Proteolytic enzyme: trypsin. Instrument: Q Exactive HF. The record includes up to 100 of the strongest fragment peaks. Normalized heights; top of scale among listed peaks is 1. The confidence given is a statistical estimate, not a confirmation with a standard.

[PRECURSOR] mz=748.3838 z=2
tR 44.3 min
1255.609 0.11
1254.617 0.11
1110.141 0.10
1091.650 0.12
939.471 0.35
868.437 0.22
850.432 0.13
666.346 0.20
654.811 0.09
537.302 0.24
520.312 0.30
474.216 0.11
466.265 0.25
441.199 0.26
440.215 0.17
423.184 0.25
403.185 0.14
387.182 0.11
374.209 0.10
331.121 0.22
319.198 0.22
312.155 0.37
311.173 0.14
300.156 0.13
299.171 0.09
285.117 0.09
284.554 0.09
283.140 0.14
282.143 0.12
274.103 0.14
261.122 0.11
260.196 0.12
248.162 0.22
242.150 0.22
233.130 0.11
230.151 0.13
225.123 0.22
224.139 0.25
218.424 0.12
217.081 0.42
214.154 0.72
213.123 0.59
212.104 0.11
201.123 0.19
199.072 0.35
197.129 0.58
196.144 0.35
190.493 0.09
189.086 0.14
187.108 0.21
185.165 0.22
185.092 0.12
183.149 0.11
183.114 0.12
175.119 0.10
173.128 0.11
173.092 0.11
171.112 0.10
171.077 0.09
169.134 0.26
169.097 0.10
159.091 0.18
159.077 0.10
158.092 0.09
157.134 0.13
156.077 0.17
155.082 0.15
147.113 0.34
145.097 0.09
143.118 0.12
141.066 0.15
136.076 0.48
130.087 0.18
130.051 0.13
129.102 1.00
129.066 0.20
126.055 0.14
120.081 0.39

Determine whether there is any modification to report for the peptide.
Negative.

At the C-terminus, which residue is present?
Lysine (K)

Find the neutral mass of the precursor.
1494.753 Da, found by subtracting 1.00728 from the m/z and multiplying the difference by 2.

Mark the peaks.
147.113 y(1) +K; 248.162 y(2) +T; 319.198 y(3) +A; 466.265 y(4) +F; 537.302 y(5) +A; 666.346 y(6) +E; 868.437 y(8) +TT; 939.471 y(9) +A; 1254.617 y(12) +SEV; 242.150 b(2) +QL; 129.102 y(1)-H2O; 130.087 y(1)-NH3; 230.151 y(2)-H2O; 850.432 y(8)-H2O; 224.139 b(2)-H2O; 225.123 b(2)-NH3; 311.173 b(3)-H2O; 312.155 b(3)-NH3; 440.215 b(4)-H2O; 441.199 b(4)-NH3; 214.154 a(2); 282.143 internal-EVA-H2O; 300.156 internal-EVA; 403.185 internal-ATTE; 120.081 immonium F; 1255.609 y(12) 13C

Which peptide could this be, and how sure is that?
QLSEVATTEAFATK (prob. 99%)

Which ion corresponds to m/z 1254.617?
The signal at m/z 1254.617 corresponds to y(12), namely the last 12 residues (SEVATTEAFATK), charge 1+.

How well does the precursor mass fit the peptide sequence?
Calculated m/z 748.3856 implies an error of -2.4 ppm.

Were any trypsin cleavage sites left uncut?
No missed cleavages.

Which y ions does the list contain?
y1, y2, y3, y4, y5, y6, y8, y9 and y12.